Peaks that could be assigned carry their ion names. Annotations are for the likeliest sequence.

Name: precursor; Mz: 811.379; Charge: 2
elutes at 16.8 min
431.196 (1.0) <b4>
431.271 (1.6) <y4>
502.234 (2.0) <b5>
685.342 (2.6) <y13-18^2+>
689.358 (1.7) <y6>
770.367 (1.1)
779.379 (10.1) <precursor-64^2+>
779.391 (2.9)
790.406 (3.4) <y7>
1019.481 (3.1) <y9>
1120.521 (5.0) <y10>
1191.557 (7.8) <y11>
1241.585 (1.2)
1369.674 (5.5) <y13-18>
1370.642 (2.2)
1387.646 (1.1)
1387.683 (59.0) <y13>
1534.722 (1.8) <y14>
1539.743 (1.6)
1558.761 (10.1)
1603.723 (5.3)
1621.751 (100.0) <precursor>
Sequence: SM[Oxidation]PVATNDTEEGRAK
Confidence: very high, 99%
Mods: oxidation on M2
Chemical formula: C64H108N20O27S
Share of listed intensity explained: 89%
Backbone bonds with an ion: 8 of 14
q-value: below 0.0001
Observed mass: 1620.743 Da
Stretches of unproven order: P3-V4, N7-D8, G12-K15

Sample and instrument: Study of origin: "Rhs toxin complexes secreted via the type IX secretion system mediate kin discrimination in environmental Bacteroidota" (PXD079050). The sample material stems from Chryseobacterium nematophagum. Proteins were subjected to digestion with trypsin. Instrument used: timsTOF HT.